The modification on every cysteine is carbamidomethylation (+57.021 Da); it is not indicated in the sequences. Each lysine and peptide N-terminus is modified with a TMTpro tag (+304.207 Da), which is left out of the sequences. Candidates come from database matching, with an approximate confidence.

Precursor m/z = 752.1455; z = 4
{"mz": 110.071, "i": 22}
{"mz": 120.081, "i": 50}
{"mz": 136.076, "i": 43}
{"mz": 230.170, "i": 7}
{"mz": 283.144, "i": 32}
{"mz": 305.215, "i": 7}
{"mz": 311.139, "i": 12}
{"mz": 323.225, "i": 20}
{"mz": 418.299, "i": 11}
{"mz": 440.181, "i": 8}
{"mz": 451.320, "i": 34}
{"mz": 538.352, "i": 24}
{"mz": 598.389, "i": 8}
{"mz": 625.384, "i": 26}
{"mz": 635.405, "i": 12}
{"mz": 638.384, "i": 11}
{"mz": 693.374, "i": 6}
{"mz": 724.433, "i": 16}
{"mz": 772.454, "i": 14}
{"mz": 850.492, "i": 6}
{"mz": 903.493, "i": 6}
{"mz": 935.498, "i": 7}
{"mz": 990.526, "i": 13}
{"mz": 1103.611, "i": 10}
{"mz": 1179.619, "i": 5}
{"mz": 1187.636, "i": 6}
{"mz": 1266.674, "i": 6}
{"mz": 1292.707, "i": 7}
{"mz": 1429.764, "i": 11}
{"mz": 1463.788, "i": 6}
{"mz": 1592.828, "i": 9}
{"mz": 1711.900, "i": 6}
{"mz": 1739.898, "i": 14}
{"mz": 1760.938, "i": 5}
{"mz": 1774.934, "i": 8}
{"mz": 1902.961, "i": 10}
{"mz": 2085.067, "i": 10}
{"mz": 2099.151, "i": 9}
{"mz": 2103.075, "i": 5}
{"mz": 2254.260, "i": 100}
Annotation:
y1	451.32
y2	538.35
y3	625.38
y4	772.45
y5	903.49
y6	990.53
y7	1103.61
y8	1266.67
y12	1760.94
b12	1739.90
b13	1902.96
b15	2103.08
b15-H2O	2085.07
a12	1711.90
Imm-H	110.07
Imm-F	120.08
Imm-Y	136.08
tag ion	305.22
Potential peptides:
- YFEITSEAPFLHYLSMFSSK: highly likely, 90%
Matched intensity: 49%; Source protein: Coronin-1A (Coro1a, Q91ZN1); Location: 294-313; Neutral mass: 3004.553 Da; Order not shown by the fragments: Y1-A8, P9-H12

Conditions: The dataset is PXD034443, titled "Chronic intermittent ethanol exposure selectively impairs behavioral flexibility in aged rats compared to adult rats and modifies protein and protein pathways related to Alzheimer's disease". The sample comes from Rattus norvegicus. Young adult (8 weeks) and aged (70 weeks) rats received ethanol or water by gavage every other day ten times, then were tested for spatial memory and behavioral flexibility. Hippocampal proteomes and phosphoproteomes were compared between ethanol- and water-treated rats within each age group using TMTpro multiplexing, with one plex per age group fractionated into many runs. Recorded for this sample: material: hippocampus; time: young adult (8 weeks old at start); tmt mix: ethanol gavage and water gavage rats; fraction: 22. Proteins were proteolysed with trypsin. Mass spectrometer: Q Exactive HF.